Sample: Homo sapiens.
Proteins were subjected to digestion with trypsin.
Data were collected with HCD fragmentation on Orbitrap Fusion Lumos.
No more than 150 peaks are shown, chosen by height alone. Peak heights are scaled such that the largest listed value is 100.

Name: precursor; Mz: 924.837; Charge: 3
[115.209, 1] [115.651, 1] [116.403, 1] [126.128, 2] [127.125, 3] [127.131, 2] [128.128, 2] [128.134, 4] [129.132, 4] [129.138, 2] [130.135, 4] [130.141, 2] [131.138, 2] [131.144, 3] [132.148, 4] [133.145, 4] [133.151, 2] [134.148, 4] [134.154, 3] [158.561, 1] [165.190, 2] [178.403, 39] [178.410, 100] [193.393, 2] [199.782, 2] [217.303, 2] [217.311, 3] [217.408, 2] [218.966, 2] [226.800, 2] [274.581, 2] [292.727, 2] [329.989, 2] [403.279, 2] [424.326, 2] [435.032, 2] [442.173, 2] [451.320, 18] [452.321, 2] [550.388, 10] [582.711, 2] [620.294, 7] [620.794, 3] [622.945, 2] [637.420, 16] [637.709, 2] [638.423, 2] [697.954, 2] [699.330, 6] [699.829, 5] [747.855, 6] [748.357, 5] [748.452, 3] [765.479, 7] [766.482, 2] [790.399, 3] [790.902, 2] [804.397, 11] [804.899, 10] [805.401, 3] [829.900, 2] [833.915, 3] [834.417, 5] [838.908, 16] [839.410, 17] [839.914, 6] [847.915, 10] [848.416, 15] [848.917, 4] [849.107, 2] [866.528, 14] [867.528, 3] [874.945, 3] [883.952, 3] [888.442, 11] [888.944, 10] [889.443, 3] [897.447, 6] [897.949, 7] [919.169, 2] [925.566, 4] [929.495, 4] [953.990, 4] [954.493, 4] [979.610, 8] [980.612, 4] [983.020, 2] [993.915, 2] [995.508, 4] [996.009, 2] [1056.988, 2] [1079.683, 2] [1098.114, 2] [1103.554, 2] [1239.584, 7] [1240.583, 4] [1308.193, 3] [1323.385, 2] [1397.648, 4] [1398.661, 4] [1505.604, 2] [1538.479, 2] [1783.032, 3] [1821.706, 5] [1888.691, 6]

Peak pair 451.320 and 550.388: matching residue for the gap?
Observed difference: 99.068. Matching residue: valine (V). Residue mass: 99.068.

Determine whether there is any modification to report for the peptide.
Yes. To be listed: a TMTpro tag on the N-terminus, deamidation on N7 and a TMTpro tag on K19.

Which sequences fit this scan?
1. (+304.21)-REEEEFN(+0.98)TGPLSVLTQSVK(+304.21), 0.95

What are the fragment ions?
451.320 -> y1 | 839.410 -> b12-H2O^2+ isotope | 838.908 -> b12-H2O^2+ | 637.420 -> y3 | 848.416 -> b12^2+ isotope | 866.528 -> y5 | 804.397 -> b11^2+ | 888.442 -> b13-H2O^2+ | 847.915 -> b12^2+ | 804.899 -> b11^2+ isotope | 550.388 -> y2 | 888.944 -> b13-H2O^2+ isotope | 979.610 -> y6 | 620.294 -> b7^2+ | 765.479 -> y4 | 1239.584 -> b7 | 897.949 -> b13^2+ isotope | 747.855 -> b10^2+ | 897.447 -> b13^2+ | 699.330 -> b9^2+ | 839.914 -> b12-H2O^2+ 2nd isotope | 699.829 -> b9^2+ isotope | 748.357 -> b10^2+ isotope | 848.917 -> b12^2+ 2nd isotope | 132.148 -> tag reporter | 1240.583 -> b7 isotope | 980.612 -> y6 isotope | 128.134 -> tag reporter | 134.148 -> tag reporter | 130.135 -> tag reporter | 953.990 -> b14^2+ | 1397.648 -> b9 | 129.132 -> tag reporter | 954.493 -> b14^2+ isotope | 995.508 -> b15-H2O^2+ | 133.145 -> tag reporter | 1398.661 -> b9 isotope | 620.794 -> b7^2+ isotope | 805.401 -> b11^2+ 2nd isotope | 748.452 -> y4-NH3 | 131.144 -> tag reporter | 867.528 -> y5 isotope | 134.154 -> tag reporter | 127.125 -> tag reporter | 889.443 -> b13-H2O^2+ 2nd isotope | 996.009 -> b15-H2O^2+ isotope | 131.138 -> tag reporter | 638.423 -> y3 isotope | 766.482 -> y4 isotope | 1103.554 -> b17-NH3^2+ | 126.128 -> tag reporter | 127.131 -> tag reporter | 133.151 -> tag reporter | 130.141 -> tag reporter | 128.128 -> tag reporter | 452.321 -> y1 isotope | 129.138 -> tag reporter

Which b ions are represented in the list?
b7, b9, b10, b11, b12, b13 and b14.

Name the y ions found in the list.
y1, y2, y3, y4, y5 and y6.